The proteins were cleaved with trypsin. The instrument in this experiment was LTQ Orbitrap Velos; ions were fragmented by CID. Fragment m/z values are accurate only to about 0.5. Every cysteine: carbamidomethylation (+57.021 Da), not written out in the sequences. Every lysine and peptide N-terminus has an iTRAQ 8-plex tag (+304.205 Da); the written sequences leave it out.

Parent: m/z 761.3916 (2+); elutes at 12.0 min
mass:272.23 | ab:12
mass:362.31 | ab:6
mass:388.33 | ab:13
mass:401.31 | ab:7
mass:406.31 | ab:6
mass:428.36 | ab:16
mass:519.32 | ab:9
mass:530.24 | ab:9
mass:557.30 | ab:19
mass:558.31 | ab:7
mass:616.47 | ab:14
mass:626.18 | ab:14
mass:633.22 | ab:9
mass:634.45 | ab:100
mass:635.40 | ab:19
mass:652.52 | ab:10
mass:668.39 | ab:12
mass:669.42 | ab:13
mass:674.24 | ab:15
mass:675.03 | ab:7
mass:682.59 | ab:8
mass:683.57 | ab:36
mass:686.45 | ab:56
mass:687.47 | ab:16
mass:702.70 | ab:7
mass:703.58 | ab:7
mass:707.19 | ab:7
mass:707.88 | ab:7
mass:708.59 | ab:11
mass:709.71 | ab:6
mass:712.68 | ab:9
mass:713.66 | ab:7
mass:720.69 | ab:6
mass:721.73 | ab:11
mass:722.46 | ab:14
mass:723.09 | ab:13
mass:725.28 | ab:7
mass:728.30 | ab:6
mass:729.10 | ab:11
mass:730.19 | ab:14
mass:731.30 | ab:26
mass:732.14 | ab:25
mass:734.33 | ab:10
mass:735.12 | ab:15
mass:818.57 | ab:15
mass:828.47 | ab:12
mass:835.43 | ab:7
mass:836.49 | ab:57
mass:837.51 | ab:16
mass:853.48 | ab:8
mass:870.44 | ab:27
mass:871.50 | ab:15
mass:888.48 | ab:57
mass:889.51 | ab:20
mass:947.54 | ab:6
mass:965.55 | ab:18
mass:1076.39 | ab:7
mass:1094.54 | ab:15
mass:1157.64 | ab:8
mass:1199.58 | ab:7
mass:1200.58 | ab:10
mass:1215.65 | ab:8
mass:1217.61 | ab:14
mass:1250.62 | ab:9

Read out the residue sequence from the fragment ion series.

A neutral mass of 1520.769 Da follows from the precursor at m/z 761.3916 with charge 2+.

Take water plus a proton (19.018) as the start and read the y series from the C-terminus:
y2 272.23: +253.21 = a gap that may be P + R (this step gives no order)
y3 428.36: +156.13 = R
y4 557.30: +128.94 = E
y5 686.45: +129.15 = E
y7 888.48: +202.03 = a gap that may be A + M, or D + S, or T + T (this step gives no order)
Whole peptide (MH+) minus the last y ion: 633.30 = an unread stretch

b ladder, read from the N-terminal end, beginning with a proton (1.007):
b1 406.31: +405.30 = T with the terminal +304.21
b2 519.32: +113.01 = L/I
b3 634.45: +115.13 = D
b5 836.49: +202.04 = a gap that may be A + M, or D + S, or T + T (this step gives no order)
b6 965.55: +129.06 = E
b7 1094.54: +128.99 = E
b8 1250.62: +156.08 = R
Mass difference, last b ion to MH+ minus H2O: 253.15 = a gap that may be P + R (this step gives no order)

These steps get as far as TLD(202.04 Da)EER(253.21 Da), leaving the gaps open. L is written for L/I.

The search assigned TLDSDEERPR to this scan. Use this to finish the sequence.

Gap 202.04 -> SD (202.059)
Gap 253.21 -> PR (253.154)
The peptide's calculated mass is 1520.774 Da.

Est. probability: 99%
Explained peaks:
634.45 → b3
888.48 → y7
836.49 → b5
686.45 → y5
870.44 → y7-H2O
889.51 → y7 13C
635.40 → b3 13C
557.30 → y4
965.55 → b6
687.47 → y5 13C
837.51 → b5 13C
428.36 → y3
818.57 → b5-H2O
1094.54 → b7
616.47 → b3-H2O
669.42 → y5-NH3
272.23 → y2
668.39 → y5-H2O
1250.62 → b8
519.32 → b2
703.58 → b4-H2O
401.31 → y6(2+)
558.31 → y4 13C
947.54 → b6-H2O
406.31 → b1